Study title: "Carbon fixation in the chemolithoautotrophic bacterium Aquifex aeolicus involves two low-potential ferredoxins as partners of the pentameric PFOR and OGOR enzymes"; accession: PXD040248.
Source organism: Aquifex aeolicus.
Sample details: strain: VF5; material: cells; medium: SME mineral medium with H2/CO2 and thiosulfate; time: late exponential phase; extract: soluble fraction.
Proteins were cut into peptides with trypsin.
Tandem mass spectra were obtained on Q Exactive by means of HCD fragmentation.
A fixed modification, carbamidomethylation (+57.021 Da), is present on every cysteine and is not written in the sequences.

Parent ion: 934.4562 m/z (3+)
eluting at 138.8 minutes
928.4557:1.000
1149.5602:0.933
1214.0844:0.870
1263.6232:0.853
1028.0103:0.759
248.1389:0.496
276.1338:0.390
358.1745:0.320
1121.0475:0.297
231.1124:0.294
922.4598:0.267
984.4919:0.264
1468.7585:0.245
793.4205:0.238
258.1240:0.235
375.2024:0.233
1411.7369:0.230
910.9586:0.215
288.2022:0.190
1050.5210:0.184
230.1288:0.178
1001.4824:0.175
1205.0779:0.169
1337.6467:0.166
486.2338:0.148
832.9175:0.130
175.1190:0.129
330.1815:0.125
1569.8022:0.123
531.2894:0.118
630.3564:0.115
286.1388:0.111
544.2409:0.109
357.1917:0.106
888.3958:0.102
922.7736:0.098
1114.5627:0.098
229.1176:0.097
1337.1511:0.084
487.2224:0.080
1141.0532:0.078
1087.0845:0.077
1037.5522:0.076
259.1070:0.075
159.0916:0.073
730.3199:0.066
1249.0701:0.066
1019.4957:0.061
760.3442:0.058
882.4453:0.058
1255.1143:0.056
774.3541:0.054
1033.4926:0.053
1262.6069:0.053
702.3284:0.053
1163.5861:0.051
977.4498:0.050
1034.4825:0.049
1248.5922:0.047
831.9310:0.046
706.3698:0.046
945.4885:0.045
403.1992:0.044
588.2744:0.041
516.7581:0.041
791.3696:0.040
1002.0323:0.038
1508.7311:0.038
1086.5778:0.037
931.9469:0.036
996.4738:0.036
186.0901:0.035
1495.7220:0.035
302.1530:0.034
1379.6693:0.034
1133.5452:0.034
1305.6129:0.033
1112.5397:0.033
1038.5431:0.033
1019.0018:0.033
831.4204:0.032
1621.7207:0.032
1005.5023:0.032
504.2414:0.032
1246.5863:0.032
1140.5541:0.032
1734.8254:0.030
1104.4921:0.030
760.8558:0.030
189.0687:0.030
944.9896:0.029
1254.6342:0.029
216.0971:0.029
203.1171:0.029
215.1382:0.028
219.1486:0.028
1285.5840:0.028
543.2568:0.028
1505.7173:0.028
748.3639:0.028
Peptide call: QFVEGWSFGVREDTLQEYVNELR
Confidence: 0.99
Mods: none; Elemental formula: C126H185N33O40; Monoisotopic mass: 2800.3457 Da; Precursor mass error: +0.4 ppm; Share of listed intensity explained: 77%; Bond coverage: 19 of 22; Source protein: Sulfur oxidation protein SoxB (soxB, O67671); Position in protein: 249-271; Species: Aquifex aeolicus; Measured neutral mass: 2800.347 Da; Stretches of unproven order: D13-L15, N20-E21
Labelled peaks:
ion	m/z
precursor-H2O^3+	928.4557
y19^2+	1149.5602
y20^2+	1214.0844
y21^2+	1263.6232
y17^2+	1028.0103
a2	248.1389
b2	276.1338
b3-NH3	358.1745
y18^2+	1121.0475
y7	922.4598
y16^2+	984.4919
y6	793.4205
b2-H2O	258.1240
b3	375.2024
y15^2+	910.9586
y2	288.2022
y8	1050.5210
y20-H2O^2+	1205.0779
y22^2+ isotope	1337.6467
b4-H2O	486.2338
y13^2+	832.9175
y1	175.1190
y4	531.2894
y5	630.3564
internal VEG	286.1388
b5-NH3	544.2409
b3-H2O	357.1917
internal VE	229.1176
y22^2+	1337.1511
b4-NH3	487.2224
y19-NH3^2+	1141.0532
b2-NH3	259.1070
imm(W)	159.0916
b6-NH3	730.3199
b21-NH3^2+	1249.0701
y17-NH3^2+	1019.4957
b13-H2O^2+	760.3442
y14^2+	882.4453
y21-NH3^2+	1255.1143
y8-NH3	1033.4926
b21-H2O^2+	1248.5922
y8-H2O^2+	516.7581
y12	1508.7311
b16-NH3^2+	931.9469
y11	1379.6693
b22-NH3^2+	1305.6129
y18-NH3^2+	1112.5397
y17-H2O^2+	1019.0018
b14-NH3	1621.7207
b4	504.2414
y19-H2O^2+	1140.5541
b15-NH3	1734.8254
internal TL	215.1382
b5-H2O	543.2568